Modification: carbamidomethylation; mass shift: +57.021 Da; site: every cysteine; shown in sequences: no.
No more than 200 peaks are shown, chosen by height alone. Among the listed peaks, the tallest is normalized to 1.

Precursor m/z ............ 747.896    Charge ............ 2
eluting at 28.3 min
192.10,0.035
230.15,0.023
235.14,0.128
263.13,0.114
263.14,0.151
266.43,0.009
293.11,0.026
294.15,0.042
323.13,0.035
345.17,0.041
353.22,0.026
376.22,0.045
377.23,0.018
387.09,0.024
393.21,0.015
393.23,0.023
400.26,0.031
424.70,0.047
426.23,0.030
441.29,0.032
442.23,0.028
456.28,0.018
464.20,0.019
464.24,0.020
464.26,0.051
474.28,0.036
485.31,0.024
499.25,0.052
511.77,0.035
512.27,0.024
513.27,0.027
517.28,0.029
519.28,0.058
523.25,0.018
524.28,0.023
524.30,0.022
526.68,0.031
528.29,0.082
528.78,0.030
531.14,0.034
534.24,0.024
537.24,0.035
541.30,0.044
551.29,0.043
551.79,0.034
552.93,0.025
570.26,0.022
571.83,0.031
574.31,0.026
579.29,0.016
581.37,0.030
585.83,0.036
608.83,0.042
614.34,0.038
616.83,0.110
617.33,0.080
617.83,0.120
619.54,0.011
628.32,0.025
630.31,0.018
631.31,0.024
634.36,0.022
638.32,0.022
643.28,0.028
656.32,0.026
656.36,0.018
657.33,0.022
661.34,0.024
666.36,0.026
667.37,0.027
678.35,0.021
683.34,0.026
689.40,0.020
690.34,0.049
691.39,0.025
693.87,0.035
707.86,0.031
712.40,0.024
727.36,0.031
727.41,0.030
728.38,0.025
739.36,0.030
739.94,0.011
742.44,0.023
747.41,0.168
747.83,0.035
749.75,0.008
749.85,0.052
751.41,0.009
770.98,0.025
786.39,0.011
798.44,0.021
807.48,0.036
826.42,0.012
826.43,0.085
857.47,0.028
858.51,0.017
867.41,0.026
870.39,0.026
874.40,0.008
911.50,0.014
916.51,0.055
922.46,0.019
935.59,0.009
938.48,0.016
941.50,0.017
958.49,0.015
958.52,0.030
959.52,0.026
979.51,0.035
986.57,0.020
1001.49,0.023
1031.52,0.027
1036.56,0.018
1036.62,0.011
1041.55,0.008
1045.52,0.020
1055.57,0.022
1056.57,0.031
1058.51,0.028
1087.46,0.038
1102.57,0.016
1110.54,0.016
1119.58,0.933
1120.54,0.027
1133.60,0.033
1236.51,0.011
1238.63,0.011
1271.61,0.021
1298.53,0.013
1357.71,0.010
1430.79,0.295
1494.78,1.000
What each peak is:
294.15	y2
393.21	y3
464.26	y4
678.35	y6
1119.58	y10
616.83	y11++
666.36	y12++
263.14	b2
376.22	b3
916.51	b8
1031.52	b9
1102.57	b10
551.79	b10++
230.15	y2-CH4SO
400.26	y4-CH4SO
742.44	y7-CH4SO
857.47	y8-CH4SO
958.52	y9-CH4SO
1055.57	y10-CH4SO
551.29	y10-H2O++
235.14	a2
1494.78	precursor
442.23	internal-PTDK
541.30	internal-PTDKV
959.52	y9-CH4SO isotope
Top candidate: YVIPTDKVDAVM(+15.99)K
Assignment confidence: 0.99
Mods: oxidation on M12; Source protein: DUF885 domain-containing protein (CCNA_03382, A0A0H3CCY9); Taxon: Caulobacter vibrioides; Precursor neutral mass: 1493.777 Da

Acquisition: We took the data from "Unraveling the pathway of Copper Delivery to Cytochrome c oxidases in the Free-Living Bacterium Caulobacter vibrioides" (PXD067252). Species of origin: Caulobacter vibrioides NA1000. Recorded for this sample: strain: NA1000; material: whole cells. Proteolytic enzyme: trypsin. The spectra were recorded on timsTOF Pro.